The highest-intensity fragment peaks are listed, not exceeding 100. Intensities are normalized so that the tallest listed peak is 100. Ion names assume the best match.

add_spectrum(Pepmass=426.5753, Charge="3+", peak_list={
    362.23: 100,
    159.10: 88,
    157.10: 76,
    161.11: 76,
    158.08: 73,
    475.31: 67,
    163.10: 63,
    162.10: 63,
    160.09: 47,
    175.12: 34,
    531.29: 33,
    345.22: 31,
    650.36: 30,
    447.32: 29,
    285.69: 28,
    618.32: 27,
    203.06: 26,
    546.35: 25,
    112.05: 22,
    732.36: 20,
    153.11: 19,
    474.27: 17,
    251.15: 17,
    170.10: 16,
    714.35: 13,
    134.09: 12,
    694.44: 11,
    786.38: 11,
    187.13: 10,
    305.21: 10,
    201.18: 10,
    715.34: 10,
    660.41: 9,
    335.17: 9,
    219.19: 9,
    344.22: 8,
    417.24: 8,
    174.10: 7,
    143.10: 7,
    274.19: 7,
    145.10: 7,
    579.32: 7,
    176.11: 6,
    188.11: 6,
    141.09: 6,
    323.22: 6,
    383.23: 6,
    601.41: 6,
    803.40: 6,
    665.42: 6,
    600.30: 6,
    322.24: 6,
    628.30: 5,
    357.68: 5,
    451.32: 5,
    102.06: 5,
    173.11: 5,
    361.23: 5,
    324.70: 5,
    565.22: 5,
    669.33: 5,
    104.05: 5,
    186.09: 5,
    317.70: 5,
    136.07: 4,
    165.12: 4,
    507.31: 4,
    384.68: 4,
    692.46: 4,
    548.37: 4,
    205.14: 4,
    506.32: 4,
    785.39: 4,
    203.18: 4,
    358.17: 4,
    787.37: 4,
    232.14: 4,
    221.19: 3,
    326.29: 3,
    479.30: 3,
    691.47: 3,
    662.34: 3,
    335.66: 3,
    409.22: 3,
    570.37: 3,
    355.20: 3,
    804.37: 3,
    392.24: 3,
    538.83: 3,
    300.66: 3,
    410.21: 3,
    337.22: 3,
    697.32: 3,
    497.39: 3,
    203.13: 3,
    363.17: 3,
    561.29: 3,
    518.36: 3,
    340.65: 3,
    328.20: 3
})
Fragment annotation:
102.06 → E immonium
175.12 → y1
274.19 → y2
300.66 → y6-18^2
305.21 → cleaved tag
328.20 → y3-17
345.22 → y3
357.68 → y7-18^2
358.17 → y7-17^2
362.23 → b1
447.32 → a2
474.27 → y4
475.31 → b2
518.36 → a3
531.29 → y5
546.35 → b3
600.30 → y6-18
618.32 → y6
660.41 → b4
714.35 → y7-18
715.34 → y7-17
732.36 → y7
785.39 → y8-18
786.38 → y8-17
803.40 → y8
Peptide call: [iTRAQ8plex]-GIANSGEAVR
Confidence: near certain, 99%
Other candidates: none found
Elemental formula: C46[13C]7H92N17[15N]O18; Monoisotopic mass: 1276.7042 Da; Error: -0.1 ppm; Bond coverage: 9 of 9; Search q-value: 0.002; Order taken from the database: none

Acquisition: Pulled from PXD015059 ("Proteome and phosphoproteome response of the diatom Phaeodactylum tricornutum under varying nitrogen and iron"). The specimen is from Phaeodactylum tricornutum. Sample details: material: cells. The protease used was trypsin. Analysis was carried out on LTQ Orbitrap Velos.